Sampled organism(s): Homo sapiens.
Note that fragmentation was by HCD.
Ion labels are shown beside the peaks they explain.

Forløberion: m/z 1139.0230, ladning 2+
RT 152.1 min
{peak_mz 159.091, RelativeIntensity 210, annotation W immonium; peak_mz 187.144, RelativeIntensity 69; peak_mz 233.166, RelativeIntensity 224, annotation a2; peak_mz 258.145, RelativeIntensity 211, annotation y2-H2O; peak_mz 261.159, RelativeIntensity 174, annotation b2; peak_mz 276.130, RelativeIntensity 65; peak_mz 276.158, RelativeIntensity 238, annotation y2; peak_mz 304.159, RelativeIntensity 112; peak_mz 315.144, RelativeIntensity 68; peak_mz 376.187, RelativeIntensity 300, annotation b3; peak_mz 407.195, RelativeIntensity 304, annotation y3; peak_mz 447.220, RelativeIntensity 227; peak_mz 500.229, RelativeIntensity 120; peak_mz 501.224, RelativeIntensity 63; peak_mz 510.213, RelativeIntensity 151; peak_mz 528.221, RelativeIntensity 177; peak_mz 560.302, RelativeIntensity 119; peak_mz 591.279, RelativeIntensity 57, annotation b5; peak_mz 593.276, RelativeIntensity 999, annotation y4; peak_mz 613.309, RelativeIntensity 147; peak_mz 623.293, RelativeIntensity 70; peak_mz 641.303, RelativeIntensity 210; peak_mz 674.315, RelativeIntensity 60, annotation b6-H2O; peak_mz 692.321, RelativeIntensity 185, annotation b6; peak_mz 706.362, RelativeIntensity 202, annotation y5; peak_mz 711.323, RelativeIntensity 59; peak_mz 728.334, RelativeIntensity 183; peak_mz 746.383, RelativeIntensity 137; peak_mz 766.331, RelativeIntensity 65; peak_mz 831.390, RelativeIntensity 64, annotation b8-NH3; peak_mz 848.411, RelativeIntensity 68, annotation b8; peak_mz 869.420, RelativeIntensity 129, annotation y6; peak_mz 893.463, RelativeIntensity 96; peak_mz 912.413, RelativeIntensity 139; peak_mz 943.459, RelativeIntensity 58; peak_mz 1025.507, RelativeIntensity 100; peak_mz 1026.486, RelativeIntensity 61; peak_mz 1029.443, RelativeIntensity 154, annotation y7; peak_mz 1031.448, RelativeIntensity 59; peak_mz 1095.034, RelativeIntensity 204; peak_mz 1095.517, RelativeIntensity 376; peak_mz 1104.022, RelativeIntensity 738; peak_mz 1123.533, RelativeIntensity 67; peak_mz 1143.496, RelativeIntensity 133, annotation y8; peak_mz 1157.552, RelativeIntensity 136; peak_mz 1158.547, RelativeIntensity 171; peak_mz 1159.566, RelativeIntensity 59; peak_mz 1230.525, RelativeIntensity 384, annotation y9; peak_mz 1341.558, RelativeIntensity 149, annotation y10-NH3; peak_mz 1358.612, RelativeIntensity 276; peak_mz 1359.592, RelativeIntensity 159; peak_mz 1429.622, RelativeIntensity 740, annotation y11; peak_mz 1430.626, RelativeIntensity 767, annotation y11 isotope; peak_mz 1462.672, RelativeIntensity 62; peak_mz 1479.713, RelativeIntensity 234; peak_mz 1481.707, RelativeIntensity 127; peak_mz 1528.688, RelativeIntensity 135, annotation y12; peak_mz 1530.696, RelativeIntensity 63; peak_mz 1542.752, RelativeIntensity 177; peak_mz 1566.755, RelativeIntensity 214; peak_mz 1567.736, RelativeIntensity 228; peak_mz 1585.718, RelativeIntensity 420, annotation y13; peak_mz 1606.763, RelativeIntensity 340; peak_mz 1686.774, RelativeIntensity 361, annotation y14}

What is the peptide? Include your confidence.
FLDSQTGVAQSNC(cam)YIWMEK
Estimated probability: 99%
Next best: none

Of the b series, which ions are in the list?
b2, b3, b5, b6 and b8.

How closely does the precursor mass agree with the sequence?
With a calculated m/z of 1139.0194, the error comes to +3.2 ppm.